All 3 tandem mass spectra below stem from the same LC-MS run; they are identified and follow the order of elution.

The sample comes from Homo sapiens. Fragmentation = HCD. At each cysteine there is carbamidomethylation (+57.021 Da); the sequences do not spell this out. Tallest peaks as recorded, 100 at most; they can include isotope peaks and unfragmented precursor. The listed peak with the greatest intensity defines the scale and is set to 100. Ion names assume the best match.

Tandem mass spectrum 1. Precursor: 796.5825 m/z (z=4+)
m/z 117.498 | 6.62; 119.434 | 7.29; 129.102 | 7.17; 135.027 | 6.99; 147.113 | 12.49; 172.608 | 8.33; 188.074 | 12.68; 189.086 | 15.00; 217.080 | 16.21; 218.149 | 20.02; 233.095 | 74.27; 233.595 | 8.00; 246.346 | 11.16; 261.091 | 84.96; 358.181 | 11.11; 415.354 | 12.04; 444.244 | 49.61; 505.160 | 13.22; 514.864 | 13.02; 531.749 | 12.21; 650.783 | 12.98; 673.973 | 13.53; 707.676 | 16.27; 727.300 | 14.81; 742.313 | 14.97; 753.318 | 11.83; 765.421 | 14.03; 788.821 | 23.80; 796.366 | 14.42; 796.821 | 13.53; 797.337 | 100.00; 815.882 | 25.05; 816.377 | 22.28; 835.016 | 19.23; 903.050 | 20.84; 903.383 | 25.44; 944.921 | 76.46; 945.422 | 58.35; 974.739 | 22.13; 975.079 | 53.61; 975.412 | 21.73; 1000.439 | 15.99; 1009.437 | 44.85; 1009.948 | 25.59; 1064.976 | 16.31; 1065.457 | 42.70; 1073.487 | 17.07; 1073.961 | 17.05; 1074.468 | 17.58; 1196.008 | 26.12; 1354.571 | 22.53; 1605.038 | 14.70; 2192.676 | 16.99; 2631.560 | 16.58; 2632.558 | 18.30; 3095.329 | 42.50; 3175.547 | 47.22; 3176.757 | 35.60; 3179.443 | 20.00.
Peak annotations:
| m/z | ion |
|---|---|
| 129.102 | y1-H2O |
| 147.113 | y1 |
| 189.086 | internal ST |
| 217.080 | internal ES |
| 218.149 | y2 |
| 233.095 | a2 |
| 261.091 | b2 |
| 444.244 | y4 |
| 815.882 | y14++ |
| 816.377 | y14++ 13C |
| 944.921 | y16++ |
| 945.422 | y16++ 13C |
| 974.739 | y25+++ |
| 975.079 | y25+++ 13C |
| 975.412 | y25+++ 13C2 |
| 1000.439 | y17-H2O++ |
| 1009.437 | y17++ |
| 1064.976 | y18-NH3++ |
| 1073.487 | y18++ |
Leading candidate: MESESTQDEQEEENGNEKEEEEKPEAK at M+1
Estimated confidence: 0.90
Molecular formula: C125H196N34O61S; Calculated monoisotopic mass: 3181.3001 Da

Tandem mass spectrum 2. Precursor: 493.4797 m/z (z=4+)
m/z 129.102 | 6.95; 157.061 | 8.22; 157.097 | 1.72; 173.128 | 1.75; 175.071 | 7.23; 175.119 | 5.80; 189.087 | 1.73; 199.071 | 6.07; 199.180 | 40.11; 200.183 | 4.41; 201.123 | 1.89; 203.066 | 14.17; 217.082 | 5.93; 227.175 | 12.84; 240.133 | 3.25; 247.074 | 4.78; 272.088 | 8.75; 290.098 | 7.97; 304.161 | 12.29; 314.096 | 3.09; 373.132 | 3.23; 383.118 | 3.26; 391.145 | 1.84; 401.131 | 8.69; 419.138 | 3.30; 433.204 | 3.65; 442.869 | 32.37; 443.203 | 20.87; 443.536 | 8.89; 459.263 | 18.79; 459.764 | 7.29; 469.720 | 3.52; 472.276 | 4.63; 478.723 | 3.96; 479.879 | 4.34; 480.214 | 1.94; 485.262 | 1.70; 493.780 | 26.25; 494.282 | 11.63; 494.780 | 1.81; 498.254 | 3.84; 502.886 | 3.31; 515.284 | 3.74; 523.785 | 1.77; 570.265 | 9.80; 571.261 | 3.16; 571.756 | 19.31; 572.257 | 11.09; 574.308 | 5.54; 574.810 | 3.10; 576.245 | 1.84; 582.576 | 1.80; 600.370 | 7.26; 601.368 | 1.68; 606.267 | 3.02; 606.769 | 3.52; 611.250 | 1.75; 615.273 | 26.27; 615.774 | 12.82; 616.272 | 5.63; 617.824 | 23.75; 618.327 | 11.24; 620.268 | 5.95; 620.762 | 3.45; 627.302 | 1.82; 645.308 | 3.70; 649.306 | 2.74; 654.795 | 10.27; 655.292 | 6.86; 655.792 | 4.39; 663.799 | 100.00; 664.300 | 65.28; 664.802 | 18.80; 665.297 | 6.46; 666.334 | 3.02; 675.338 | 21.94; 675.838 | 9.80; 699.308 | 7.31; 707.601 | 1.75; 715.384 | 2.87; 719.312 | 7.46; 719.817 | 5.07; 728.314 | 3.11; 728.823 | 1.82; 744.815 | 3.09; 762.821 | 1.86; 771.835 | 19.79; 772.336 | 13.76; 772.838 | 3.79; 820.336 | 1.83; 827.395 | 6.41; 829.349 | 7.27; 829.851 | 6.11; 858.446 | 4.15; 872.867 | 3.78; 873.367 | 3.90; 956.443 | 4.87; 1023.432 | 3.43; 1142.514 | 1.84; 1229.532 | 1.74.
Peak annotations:
| m/z | ion |
|---|---|
| 173.128 | internal LS-CO |
| 175.071 | internal SD-CO |
| 175.119 | y1 |
| 189.087 | internal SE-CO |
| 199.071 | internal SE-H2O |
| 199.180 | a2 |
| 200.183 | a2 13C |
| 201.123 | internal LS |
| 203.066 | internal SD |
| 217.082 | internal SE |
| 227.175 | b2 |
| 272.088 | internal SDS-H2O |
| 290.098 | internal SDS |
| 304.161 | y2 |
| 419.138 | internal SDSE |
| 433.204 | y3 |
| 442.869 | y11+++ |
| 443.203 | y11+++ 13C |
| 443.536 | y11+++ 13C2 |
| 469.720 | y7-H2O++ |
| 478.723 | y7++ |
| 498.254 | b5-H2O |
| 570.265 | y4 |
| 571.756 | y9++ |
| 572.257 | y9++ 13C |
| 606.267 | y10-H2O++ |
| 606.769 | y10-H2O++ 13C |
| 615.273 | y10++ |
| 615.774 | y10++ 13C |
| 616.272 | y10++ 13C2 |
| 627.302 | b6-H2O |
| 645.308 | b6 |
| 654.795 | y11-H2O++ |
| 655.292 | y11-H2O++ 13C |
| 655.792 | y11-H2O++ 13C2 |
| 663.799 | y11++ |
| 664.300 | y11++ 13C |
| 664.802 | y11++ 13C2 |
| 699.308 | y5 |
| 719.312 | y12-H2O++ |
| 719.817 | y12-H2O++ 13C |
| 728.314 | y12++ |
| 762.821 | y13-H2O++ |
| 771.835 | y13++ |
| 772.336 | y13++ 13C |
| 772.838 | y13++ 13C2 |
| 820.336 | y14-H2O++ |
| 827.395 | y6 |
| 829.349 | y14++ |
| 829.851 | y14++ 13C |
| 872.867 | y15++ |
| 873.367 | y15++ 13C |
| 956.443 | y7 |
| 1142.514 | y9 |
| 1229.532 | y10 |
Leading candidate: LLSDSEPSGEEKEHEER
Estimated confidence: 0.99
Molecular formula: C80H127N23O35; Calculated monoisotopic mass: 1969.8865 Da

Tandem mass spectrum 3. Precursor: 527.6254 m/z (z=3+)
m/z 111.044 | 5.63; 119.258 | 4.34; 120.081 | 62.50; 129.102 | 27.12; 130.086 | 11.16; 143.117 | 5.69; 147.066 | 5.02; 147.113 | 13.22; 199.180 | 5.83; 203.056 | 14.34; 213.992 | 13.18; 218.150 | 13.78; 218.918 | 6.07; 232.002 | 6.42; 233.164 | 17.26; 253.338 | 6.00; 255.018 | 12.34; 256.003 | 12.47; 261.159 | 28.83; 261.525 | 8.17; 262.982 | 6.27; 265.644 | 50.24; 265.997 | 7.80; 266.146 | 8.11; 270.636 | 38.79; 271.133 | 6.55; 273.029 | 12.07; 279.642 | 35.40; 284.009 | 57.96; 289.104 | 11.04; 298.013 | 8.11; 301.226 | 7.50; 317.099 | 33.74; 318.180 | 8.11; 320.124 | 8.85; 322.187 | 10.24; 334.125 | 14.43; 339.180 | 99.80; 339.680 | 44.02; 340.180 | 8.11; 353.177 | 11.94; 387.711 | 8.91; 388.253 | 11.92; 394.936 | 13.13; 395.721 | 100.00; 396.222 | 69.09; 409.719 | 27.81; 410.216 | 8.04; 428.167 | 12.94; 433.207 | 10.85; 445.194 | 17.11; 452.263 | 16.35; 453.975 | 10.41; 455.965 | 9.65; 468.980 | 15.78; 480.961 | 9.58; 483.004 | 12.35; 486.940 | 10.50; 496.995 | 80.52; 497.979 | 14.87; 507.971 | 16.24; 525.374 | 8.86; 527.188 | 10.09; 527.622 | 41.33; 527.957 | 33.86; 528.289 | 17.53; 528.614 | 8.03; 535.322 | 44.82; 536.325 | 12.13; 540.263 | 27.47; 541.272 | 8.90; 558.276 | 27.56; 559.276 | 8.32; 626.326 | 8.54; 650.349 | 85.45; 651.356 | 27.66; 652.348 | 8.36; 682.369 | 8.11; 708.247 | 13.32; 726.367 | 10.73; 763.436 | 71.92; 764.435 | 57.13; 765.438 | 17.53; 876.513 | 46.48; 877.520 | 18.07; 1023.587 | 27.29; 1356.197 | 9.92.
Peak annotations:
| m/z | ion |
|---|---|
| 120.081 | F immonium |
| 129.102 | y1-H2O |
| 130.086 | y1-NH3 |
| 147.113 | y1 |
| 218.150 | y2 |
| 270.636 | b4-H2O++ |
| 279.642 | b4++ |
| 318.180 | internal FGL |
| 320.124 | internal DFG |
| 353.177 | b5++ |
| 388.253 | y4 |
| 409.719 | b6++ |
| 410.216 | b6++ 13C |
| 428.167 | b3-NH3 |
| 433.207 | internal IDFG |
| 445.194 | b3 |
| 527.622 | parent+++ |
| 527.957 | parent+++ 13C |
| 528.289 | parent+++ 13C2 |
| 535.322 | y5 |
| 536.325 | y5 13C |
| 540.263 | b4-H2O |
| 541.272 | b4-H2O 13C |
| 558.276 | b4 |
| 559.276 | b4 13C |
| 650.349 | y6 |
| 651.356 | y6 13C |
| 682.369 | b11++ |
| 763.436 | y7 |
| 764.435 | y7 13C |
| 765.438 | y7 13C2 |
| 876.513 | y8 |
| 877.520 | y8 13C |
| 1023.587 | y9 |
Leading candidate: (ac)-CNKLFLIDFGLAK
Estimated confidence: 0.90
Molecular formula: C74H117N17O19S; Calculated monoisotopic mass: 1579.8432 Da